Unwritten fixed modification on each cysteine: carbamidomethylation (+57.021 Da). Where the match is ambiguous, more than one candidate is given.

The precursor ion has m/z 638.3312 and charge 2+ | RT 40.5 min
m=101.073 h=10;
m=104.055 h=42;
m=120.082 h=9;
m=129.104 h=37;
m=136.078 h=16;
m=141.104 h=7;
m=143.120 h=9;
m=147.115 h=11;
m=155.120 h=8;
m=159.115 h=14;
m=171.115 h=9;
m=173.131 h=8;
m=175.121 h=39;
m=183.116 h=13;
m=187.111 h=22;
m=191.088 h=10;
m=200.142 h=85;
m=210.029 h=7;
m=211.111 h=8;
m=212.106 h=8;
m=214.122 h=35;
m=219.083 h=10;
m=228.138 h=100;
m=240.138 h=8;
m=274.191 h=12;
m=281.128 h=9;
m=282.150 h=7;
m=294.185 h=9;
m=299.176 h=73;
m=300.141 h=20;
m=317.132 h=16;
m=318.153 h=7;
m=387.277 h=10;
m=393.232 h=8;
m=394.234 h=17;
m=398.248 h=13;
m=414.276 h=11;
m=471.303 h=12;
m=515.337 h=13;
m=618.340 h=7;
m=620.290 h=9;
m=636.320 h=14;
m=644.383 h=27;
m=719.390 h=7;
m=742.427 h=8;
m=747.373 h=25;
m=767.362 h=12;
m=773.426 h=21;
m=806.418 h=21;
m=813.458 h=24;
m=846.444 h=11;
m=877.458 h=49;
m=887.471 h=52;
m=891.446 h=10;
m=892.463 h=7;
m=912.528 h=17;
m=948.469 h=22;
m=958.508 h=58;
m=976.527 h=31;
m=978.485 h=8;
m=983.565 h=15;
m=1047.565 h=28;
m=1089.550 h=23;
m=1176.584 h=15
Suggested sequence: VSMANEEQLVR (very high, 99%)
Calculated mass: 1274.6289 Da | Precursor error: +14.9 ppm | Bonds covered: 10 of 10 | Observed mass: 1274.648 Da
Matched peaks: 101.073 = imm. Q, 104.055 = imm. M, 159.115 = a2, 175.121 = y1, 187.111 = b2, 274.191 = y2, 300.141 = b3-H2O, 317.132 = internal MAN, 318.153 = b3, 387.277 = y3, 515.337 = y4, 644.383 = y5, 773.426 = y6, 887.471 = y7, 958.508 = y8, 1089.550 = y9, 1176.584 = y10

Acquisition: Sample conditions: material: bacterial cells; medium: meat simulation medium; time: exponential growth phase. The protease here was trypsin. Acquisition details: instrument Q Exactive HF-X, fragmentation HCD.